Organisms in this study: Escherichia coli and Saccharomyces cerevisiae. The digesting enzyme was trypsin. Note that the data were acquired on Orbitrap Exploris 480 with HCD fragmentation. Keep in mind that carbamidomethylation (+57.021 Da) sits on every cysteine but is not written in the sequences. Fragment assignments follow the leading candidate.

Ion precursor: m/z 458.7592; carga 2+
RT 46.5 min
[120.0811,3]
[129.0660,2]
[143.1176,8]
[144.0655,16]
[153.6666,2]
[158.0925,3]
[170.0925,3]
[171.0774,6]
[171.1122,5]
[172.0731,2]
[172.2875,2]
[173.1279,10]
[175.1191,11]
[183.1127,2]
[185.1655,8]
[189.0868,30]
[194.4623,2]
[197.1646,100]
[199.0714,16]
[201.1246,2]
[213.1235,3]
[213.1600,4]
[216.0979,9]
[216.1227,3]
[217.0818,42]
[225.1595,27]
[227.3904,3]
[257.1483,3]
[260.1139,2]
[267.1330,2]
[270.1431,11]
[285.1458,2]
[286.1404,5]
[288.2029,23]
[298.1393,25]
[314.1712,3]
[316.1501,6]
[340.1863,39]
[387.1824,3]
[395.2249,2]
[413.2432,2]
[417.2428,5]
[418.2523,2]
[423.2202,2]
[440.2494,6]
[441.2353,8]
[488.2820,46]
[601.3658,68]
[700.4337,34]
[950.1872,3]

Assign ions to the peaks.
601.3658 y5
488.2820 y4
217.0818 b2
700.4337 y6
189.0868 a2
298.1393 b3-H2O
288.2029 y2
199.0714 b2-H2O
175.1191 y1
173.1279 TV-CO internal
185.1655 VL-CO internal
316.1501 b3
417.2428 y3
213.1600 VL internal
158.0925 y1-NH3
314.1712 LAE internal
183.1127 TV-H2O internal
201.1246 TV internal

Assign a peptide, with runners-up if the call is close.
DTVLAELR
Conf.: almost certain

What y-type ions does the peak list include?
y1, y2, y3, y4, y5 and y6.